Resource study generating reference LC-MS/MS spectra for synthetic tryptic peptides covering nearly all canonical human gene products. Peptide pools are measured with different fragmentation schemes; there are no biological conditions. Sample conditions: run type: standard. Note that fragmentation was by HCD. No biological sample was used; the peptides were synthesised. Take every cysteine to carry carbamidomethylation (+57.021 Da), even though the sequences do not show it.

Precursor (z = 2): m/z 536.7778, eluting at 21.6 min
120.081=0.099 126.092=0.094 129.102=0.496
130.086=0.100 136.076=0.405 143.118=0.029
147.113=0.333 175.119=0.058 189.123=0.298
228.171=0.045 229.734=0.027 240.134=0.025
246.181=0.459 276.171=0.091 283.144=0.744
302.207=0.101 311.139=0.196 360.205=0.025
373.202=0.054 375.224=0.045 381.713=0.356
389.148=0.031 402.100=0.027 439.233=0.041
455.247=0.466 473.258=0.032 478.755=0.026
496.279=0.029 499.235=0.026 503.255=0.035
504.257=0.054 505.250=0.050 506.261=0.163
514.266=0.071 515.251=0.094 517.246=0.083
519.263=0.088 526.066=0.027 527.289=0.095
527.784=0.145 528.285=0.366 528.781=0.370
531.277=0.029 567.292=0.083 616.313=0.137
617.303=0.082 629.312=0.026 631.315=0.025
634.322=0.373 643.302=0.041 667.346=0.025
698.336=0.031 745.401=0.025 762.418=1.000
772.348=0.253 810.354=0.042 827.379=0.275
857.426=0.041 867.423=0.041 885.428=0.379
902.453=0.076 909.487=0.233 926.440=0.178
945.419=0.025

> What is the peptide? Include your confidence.
YFKQMEVK
Conf.: firm
Lower-ranked matches: nothing close

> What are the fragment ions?
120.081 Imm-F, 129.102 y1-H2O, 130.086 y1-NH3, 136.076 Imm-Y, 147.113 y1, 228.171 y2-H2O, 246.181 y2, 276.171 FK internal, 283.144 a2, 311.139 b2, 373.202 y6-NH3^2, 375.224 y3, 381.713 y6^2, 389.148 QME internal, 439.233 b3, 455.247 y7^2, 506.261 y4, 517.246 KQME internal, 567.292 b4, 616.313 y5-H2O, 634.322 y5, 698.336 b5, 762.418 y6, 810.354 b6-NH3, 827.379 b6, 909.487 y7, 926.440 b7

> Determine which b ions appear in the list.
b2, b3, b4, b5, b6 and b7.